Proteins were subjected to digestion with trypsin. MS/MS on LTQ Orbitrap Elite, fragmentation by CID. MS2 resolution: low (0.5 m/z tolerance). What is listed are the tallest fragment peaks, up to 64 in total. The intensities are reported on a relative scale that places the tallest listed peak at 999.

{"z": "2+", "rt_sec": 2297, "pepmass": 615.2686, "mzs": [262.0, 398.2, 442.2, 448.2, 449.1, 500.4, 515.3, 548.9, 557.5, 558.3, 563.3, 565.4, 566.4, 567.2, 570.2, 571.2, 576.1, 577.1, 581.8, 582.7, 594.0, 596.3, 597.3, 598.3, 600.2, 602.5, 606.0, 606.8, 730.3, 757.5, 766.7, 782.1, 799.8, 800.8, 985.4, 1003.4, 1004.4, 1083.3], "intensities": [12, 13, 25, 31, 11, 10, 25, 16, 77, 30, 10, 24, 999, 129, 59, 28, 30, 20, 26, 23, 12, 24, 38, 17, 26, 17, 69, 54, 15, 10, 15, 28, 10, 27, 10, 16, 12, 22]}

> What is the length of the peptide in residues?
10 residues.

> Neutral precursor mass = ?
1228.523 Da, the result of (m/z minus 1.00728) times 2.

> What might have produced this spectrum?
KEELS[Phospho]DSVDK
Reliability: 98%

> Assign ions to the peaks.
{"y4": 448.2, "y4 13C": 449.1, "parent-H3PO4++": 566.4, "b6": 782.1, "b9-H3PO4": 985.4, "y9-H3PO4": 1003.4, "y9-H3PO4 13C": 1004.4}

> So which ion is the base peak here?
The signal at m/z 566.4 is annotated parent-H3PO4++: the whole peptide after loss of phosphoric acid.

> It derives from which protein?
Transcriptional regulator ATRX (Atrx, Q61687), residues 1037 to 1046.

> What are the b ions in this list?
b6.